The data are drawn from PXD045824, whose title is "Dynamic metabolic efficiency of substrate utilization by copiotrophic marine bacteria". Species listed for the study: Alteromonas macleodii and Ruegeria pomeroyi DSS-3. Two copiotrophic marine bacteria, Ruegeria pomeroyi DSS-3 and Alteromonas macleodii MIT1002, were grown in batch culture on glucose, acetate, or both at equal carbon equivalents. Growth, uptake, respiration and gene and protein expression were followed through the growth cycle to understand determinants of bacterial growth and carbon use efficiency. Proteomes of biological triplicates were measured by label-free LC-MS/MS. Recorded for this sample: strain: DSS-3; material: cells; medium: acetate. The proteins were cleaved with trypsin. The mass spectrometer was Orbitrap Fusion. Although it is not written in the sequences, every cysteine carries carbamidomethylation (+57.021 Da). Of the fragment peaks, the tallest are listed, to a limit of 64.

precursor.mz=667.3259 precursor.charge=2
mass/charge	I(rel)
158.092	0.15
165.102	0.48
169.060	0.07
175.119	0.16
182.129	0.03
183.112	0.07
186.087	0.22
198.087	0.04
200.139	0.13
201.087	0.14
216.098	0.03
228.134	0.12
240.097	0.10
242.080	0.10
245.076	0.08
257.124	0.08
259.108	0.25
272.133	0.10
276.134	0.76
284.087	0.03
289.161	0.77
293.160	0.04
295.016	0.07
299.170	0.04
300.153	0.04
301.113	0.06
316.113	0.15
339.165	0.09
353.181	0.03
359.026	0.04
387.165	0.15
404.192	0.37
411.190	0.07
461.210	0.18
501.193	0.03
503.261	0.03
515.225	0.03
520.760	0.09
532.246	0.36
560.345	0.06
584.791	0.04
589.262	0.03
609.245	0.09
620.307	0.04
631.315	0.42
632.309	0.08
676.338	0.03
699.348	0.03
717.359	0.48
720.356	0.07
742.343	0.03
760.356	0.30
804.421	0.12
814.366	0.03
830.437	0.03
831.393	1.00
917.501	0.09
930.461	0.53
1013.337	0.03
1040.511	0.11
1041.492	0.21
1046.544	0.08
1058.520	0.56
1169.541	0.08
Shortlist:
* FQQVAEVAGDNR, 99%
PTMs: none
Theoretical neutral mass: 1332.6422 Da
Precursor mass error: -3.7 ppm
Share of listed intensity explained: 70%
Bond coverage: 10 of 11
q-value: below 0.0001
Species: Ruegeria pomeroyi
Measured neutral mass: 1332.637 Da
Order not shown by the fragments: F1-Q2
Peak identities:
y1-17: 158.092
y1: 175.119
int. QV-28: 200.139
int. AE: 201.087
int. QV: 228.134
int. QQ: 257.124
b2-17: 259.108
y2-17: 272.133
b2: 276.134
y2: 289.161
int. QVA: 299.170
int. VAE: 300.153
b3-17: 387.165
b3: 404.192
y4: 461.210
b4: 503.261
y5-17: 515.225
y10-18^2: 520.760
y5: 532.246
y11-18^2: 584.791
y6: 631.315
y7-18: 742.343
y7: 760.356
y8-17: 814.366
y8: 831.393
b9: 930.461
y10-18: 1040.511
y10-17: 1041.492
y10: 1058.520
y11-17: 1169.541
Probable second peptide in the scan: NADEALPPASMSK (2+), giving b2 186.087, b3 301.113, b5 501.193, y6 620.307, y7 717.359, y8 830.437